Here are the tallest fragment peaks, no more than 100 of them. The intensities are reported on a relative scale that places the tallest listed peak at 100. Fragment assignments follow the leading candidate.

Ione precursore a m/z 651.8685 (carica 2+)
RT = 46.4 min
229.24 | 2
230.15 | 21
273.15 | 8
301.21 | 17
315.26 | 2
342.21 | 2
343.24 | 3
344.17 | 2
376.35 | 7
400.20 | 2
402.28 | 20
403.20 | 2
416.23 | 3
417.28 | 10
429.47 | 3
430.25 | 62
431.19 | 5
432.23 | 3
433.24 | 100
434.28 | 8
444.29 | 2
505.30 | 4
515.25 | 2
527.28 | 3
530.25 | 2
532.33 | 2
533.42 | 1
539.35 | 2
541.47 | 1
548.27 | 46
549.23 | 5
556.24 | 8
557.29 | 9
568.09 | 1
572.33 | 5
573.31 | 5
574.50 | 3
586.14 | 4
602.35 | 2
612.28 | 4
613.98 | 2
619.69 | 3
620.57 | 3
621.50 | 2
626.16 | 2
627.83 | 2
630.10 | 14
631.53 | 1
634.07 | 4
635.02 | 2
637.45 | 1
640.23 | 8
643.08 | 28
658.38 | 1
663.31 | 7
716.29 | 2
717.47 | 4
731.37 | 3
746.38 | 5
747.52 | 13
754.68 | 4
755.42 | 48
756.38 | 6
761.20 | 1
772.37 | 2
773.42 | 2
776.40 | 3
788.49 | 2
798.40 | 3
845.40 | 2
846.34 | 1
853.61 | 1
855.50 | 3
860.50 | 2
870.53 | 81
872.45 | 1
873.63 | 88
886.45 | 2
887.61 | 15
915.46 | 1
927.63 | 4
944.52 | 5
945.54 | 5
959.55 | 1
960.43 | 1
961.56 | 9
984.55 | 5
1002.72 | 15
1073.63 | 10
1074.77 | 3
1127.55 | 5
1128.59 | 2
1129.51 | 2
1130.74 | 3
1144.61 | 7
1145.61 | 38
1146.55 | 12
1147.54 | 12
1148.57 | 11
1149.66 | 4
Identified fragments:
- 376.35: y1
- 433.24: y2
- 548.27: y3
- 663.31: y4
- 776.40: y5
- 873.63: y6
- 1002.72: y7
- 301.21: b1
- 430.25: b2
- 527.28: b3
- 755.42: b5
- 870.53: b6
- 927.63: b7
- 416.23: y2-NH3
- 530.25: y3-H2O
- 855.50: y6-H2O
- 984.55: y7-H2O
- 273.15: a1
- 402.28: a2
- 643.08: p-H2O++
- 431.19: b2 13C
- 434.28: y2 13C
- 549.23: y3 13C
- 756.38: b5 13C
Rank 1: (+229.16)-AEPIDDGK(+229.16)
Confidence: firm, 99%
Elemental formula: C51[13C]8H97N11[15N]2O19; Calculated mass: 1301.7233 Da; Error: -0.6 ppm; Backbone bonds with an ion: 7 of 7; Source protein: BPI fold-containing family A member 2 (BPIFA2, Q96DR5); Position in protein: 114-121; Organism: Homo sapiens; Stretches of unproven order: none

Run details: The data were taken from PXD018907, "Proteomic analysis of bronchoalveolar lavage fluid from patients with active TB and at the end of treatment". The biological material was derived from Homo sapiens. Conditions of this sample: material: bronchoalveolar lavage fluid supernatant; mixed groups: active TB pretreatment and end of treatment in one TMT set; extract: albumin and IgG depleted, C18 StageTip fractionated peptides; fraction: fraction 2. The protein sample was treated with trypsin for digestion. Tandem mass spectra were obtained on Orbitrap Fusion Lumos by means of CID fragmentation. Fragments were measured at unit resolution, so match them within 0.5 m/z.